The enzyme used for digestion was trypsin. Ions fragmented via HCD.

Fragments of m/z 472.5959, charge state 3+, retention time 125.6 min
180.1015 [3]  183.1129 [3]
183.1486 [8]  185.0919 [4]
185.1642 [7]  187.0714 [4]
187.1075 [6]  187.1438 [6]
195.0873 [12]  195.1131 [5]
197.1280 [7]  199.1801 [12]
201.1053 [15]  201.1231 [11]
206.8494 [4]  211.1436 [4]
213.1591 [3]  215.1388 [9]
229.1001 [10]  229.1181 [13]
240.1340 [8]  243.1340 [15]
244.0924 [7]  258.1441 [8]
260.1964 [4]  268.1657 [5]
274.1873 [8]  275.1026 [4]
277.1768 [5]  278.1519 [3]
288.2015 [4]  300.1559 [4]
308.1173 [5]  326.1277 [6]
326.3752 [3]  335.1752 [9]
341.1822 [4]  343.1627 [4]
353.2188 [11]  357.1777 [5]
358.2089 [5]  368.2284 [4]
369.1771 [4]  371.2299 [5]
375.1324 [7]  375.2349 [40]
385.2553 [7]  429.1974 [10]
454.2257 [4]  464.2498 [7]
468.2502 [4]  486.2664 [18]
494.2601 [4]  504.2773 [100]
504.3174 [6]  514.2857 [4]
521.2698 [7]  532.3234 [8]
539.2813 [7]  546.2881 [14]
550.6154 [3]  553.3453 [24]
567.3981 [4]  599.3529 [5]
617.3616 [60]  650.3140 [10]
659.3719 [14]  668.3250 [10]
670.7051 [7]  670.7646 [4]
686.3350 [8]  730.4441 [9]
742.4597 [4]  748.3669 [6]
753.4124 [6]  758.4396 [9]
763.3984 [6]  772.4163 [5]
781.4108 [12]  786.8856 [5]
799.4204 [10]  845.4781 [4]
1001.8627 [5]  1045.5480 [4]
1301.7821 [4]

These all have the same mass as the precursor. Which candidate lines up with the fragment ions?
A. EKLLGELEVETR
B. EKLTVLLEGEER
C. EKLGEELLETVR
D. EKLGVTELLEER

C, which is EKLGEELLETVR.

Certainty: 99%
Assignments: 183.11 = TV-H2O internal | 187.07 = GE internal | 201.12 = TV internal | 215.14 = EL-CO internal | 240.13 = b2-H2O | 243.13 = EL internal | 258.14 = b2 | 274.19 = y2 | 300.16 = LGE internal | 353.22 = b3-H2O | 358.21 = y3-NH3 | 371.23 = b3 | 375.23 = y3 | 429.20 = LGEE internal | 486.27 = y4-H2O | 504.28 = y4 | 539.28 = b5-H2O | 599.35 = y5-H2O | 617.36 = y5 | 668.33 = b6-H2O | 686.34 = b6 | 730.44 = y6 | 781.41 = b7-H2O | 799.42 = b7 | 1045.55 = y9